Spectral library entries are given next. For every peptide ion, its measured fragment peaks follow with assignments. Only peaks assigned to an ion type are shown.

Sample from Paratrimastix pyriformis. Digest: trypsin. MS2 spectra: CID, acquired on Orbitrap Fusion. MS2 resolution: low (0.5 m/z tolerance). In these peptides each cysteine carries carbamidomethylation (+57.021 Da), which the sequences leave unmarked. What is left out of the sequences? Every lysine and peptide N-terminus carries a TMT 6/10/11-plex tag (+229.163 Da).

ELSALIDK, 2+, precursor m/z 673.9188
331.32:17 <a_1>
359.18:35 <b_1>
376.29:100 <y_1>
472.28:27 <b_2>
491.40:30 <y_2>
492.50:7 <y_2 M+1>
559.41:20 <b_3>
560.43:5 <b_3 M+1>
604.41:23 <y_3>
605.22:4 <y_3 M+1>
612.28:5 <b_4-H2O>
630.39:28 <b_4>
664.84:32 <p-H2O(2+)>
743.44:45 <b_5>
788.51:22 <y_5>
856.57:26 <b_6>
875.58:40 <y_6>
971.61:92 <b_7>
988.62:28 <y_7>
989.73:16 <y_7 M+1>
P(correct): 99%

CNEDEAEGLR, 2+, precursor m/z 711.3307
328.28:5 <y_3-NH3>
345.27:33 <y_3>
362.26:5 <a_1>
390.30:7 <b_1>
504.31:8 <b_2>
545.34:32 <y_5>
546.42:2 <y_5 M+1>
633.26:20 <b_3>
656.47:12 <y_6-H2O>
674.35:83 <y_6>
675.40:6 <y_6 M+1>
702.61:57 <p-H2O(2+)>
731.25:2 <b_4-NH3>
748.31:100 <b_4>
749.49:7 <b_4 M+1>
771.44:2 <y_7-H2O>
789.42:17 <y_7>
849.36:5 <a_5>
877.44:40 <b_5>
900.49:2 <y_8-H2O>
918.46:7 <y_8>
948.50:18 <b_6>
1015.56:3 <y_9-NH3>
1032.53:12 <y_9>
1049.57:5 <a_7>
1060.49:2 <b_7-NH3>
1077.50:51 <b_7>
1078.51:7 <b_7 M+1>
1134.53:20 <b_8>
1247.67:16 <b_9>
P(correct): 99%

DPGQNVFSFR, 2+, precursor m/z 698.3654
345.28:45 <b_1>
539.22:3 <y_4-NH3>
556.27:3 <y_4>
627.34:4 <b_4>
655.40:2 <y_5>
689.57:18 <p-H2O(2+)>
741.44:7 <b_5>
769.41:3 <y_6>
840.45:8 <b_6>
987.61:7 <b_7>
1034.69:3 <y_9-NH3>
1051.76:100 <y_9>
1056.55:2 <b_8-H2O>
1074.73:4 <b_8>
1203.84:3 <b_9-H2O>
1221.76:3 <b_9>
P(correct): 99%

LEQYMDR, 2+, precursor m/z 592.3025
175.23:17 <y_1>
273.17:5 <y_2-NH3>
315.38:7 <a_1>
343.32:10 <b_1>
404.24:5 <y_3-NH3>
421.18:2 <y_3>
472.33:25 <b_2>
473.31:3 <b_2 M+1>
567.17:3 <y_4-NH3>
600.36:13 <b_3>
695.32:6 <y_5-NH3>
712.26:24 <y_5>
735.40:4 <a_4>
763.38:31 <b_4>
823.36:4 <y_6-H2O>
841.31:16 <y_6>
842.41:2 <y_6 M+1>
894.43:22 <b_5>
1009.56:100 <b_6>
1010.75:5 <b_6 M+1>
P(correct): 99%